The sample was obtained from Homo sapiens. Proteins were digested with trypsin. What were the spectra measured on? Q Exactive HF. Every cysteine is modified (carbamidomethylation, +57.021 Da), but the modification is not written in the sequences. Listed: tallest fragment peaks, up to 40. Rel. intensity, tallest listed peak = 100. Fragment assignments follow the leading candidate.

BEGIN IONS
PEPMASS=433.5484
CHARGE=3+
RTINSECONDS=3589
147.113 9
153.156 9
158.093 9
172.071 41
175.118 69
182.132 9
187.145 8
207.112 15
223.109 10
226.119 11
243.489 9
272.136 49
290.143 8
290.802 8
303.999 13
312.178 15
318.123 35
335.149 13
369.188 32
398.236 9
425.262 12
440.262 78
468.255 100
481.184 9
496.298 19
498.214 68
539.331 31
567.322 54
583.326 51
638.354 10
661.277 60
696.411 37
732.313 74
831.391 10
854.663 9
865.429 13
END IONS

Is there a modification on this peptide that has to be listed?
No, nothing to report.

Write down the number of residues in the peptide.
It has 10 residues.

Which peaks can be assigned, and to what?
ion	m/z
y1-NH3	158.093
y1	175.118
b4-NH3++	226.119
b2	272.136
y2-NH3	318.123
y2	335.149
b3	369.188
a4	440.262
b4	468.255
y3-NH3	481.184
y3	498.214
a5	539.331
b5	567.322
b6	638.354
y4	661.277
y5	732.313
y6	831.391

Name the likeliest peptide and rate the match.
RDPVVAYYCR
ID confidence: confident

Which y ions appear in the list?
y1, y2, y3, y4, y5 and y6.